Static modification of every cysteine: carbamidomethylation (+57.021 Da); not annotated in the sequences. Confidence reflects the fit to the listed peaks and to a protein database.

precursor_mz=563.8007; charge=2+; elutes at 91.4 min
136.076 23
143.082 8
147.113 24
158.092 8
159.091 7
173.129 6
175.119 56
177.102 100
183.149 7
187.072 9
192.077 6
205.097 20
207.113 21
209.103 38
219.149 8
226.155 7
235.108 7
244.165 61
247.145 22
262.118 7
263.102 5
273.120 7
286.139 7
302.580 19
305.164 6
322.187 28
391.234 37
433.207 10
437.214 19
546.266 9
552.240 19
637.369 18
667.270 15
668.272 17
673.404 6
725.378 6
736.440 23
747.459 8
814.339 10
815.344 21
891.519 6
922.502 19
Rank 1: GFGEVFVFPK (secure, 99%)
Explained intensity: 49%; Backbone bonds with an ion: 7 of 9; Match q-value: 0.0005; Protein: Nudix hydrolase domain-containing protein (KK1_028931, A0A151S3F4); Taxon: Cajanus cajan; Observed mass: 1125.587 Da; Order not fixed by the main ion series: G1-F2, F6-V7
Ions assigned: 147.113 y1, 244.165 y2, 391.234 y3, 637.369 y5, 736.440 y6, 922.502 y8, 205.097 b2, 262.118 b3, 226.155 y2-H2O, 177.102 a2, 187.072 GE internal, 219.149 VF-CO internal, 247.145 VF internal, 286.139 GEV internal, 433.207 FGEV internal

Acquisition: The sample derives from Cajanus cajan. Digested with trypsin. MS instrument: Q Exactive HF.